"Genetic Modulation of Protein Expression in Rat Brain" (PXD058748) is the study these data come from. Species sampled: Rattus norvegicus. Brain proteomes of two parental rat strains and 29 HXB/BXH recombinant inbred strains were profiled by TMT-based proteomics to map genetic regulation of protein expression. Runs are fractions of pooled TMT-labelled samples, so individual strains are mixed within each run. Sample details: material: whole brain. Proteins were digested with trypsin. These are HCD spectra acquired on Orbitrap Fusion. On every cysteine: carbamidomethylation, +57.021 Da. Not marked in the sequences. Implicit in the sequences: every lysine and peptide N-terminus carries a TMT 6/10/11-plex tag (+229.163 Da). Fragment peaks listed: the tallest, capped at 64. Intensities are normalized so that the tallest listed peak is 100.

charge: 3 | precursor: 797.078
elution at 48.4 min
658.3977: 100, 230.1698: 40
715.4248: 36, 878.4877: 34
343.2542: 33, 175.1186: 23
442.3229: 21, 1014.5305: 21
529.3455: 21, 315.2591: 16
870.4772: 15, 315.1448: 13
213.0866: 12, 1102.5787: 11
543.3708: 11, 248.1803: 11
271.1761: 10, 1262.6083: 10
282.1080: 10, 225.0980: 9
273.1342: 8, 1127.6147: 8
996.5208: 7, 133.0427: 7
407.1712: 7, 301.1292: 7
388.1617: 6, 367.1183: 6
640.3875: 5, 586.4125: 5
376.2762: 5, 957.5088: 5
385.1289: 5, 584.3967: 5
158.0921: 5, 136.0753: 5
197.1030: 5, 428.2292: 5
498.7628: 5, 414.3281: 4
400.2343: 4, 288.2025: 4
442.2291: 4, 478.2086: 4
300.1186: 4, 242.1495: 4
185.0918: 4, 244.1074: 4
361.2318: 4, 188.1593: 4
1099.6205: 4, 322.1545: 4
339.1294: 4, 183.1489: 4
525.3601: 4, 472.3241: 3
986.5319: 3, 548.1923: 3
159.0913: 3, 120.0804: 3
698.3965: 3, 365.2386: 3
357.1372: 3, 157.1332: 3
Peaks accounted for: 133.0427: imm. C(cam), 136.0753: imm. Y, 158.0921: y1-NH3, 159.0913: imm. W, 175.1186: y1, 185.0918: internal DP-CO, 197.1030: internal SH-CO, 213.0866: internal DP, 225.0980: internal SH, 230.1698: intact tag, 242.1495: internal GAI, 244.1074: internal WG, 271.1761: y2-NH3, 273.1342: internal HY-CO, 282.1080: internal PDS-H2O, 288.2025: y2, 300.1186: internal PDS, 301.1292: internal HY, 315.1448: internal WGA, 315.2591: a1, 343.2542: b1, 367.1183: internal CSH-H2O, 385.1289: internal CSH, 388.1617: internal SHY, 407.1712: internal YWG, 414.3281: a2, 428.2292: internal WGAI, 442.3229: b2, 472.3241: y4, 478.2086: internal YWGA, 525.3601: b3-H2O, 529.3455: y5, 543.3708: b3, 548.1923: internal CSHY, 640.3875: b4-H2O, 658.3977: b4, 698.3965: y6-NH3, 715.4248: y6, 870.4772: b6, 878.4877: y7, 957.5088: b7, 986.5319: a8, 996.5208: b8-H2O, 1014.5305: b8, 1099.6205: a9, 1102.5787: y9, 1127.6147: b9, 1262.6083: y10
Proposed peptides: {"LVTDPDSGLCSHYWGAIIR": "very strong, 99%"}
Backbone bonds with an ion: 15 of 18
Measured neutral mass: 2388.212 Da